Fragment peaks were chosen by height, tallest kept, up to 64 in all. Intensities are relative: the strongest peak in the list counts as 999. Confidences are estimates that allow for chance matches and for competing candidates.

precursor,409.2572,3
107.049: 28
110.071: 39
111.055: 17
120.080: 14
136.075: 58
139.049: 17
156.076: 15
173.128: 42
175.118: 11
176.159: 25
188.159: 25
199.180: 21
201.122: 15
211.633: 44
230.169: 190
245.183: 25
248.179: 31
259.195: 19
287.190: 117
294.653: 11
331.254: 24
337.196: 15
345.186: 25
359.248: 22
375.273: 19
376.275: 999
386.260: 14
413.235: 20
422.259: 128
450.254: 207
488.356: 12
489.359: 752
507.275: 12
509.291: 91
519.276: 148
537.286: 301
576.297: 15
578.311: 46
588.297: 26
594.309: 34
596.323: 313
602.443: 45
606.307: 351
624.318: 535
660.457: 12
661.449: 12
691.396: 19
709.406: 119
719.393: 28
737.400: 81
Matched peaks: y1 (376.275), y2 (489.359), y2 2+ (245.183), y3 (602.443), b1 (287.190), b2 (450.254), b3 (537.286), b4 (624.318), b5 (737.400), y1-NH3 (359.248), b3-H2O (519.276), b4-H2O (606.307), b5-H2O (719.393), a1 (259.195), a2 (422.259), a3 (509.291), a4 (596.323), a5 (709.406), internal-SL-CO (173.128), internal-SL (201.122), imm. Y (136.075), intact tag (230.169)
Best hit: [+229.1629]-GYSSLLK[+229.1629] - almost certain, 99%
Modifications: a TMT 6/10/11-plex tag on the N-terminus and a TMT 6/10/11-plex tag on K7
Mass error: +1.1 ppm
Precursor neutral mass: 1224.750 Da
Order not shown by the fragments: none

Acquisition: Taxonomy: Homo sapiens. The sample: strain: A549; material: cells; time: 3 days after transfection; medium: DMEM with 10% fetal calf serum; mixed conditions: siControl and siKMT9alpha knock-down, 4 replicates each. The protein sample was treated with trypsin for digestion. Spectra were acquired by HCD fragmentation; the instrument was Q Exactive.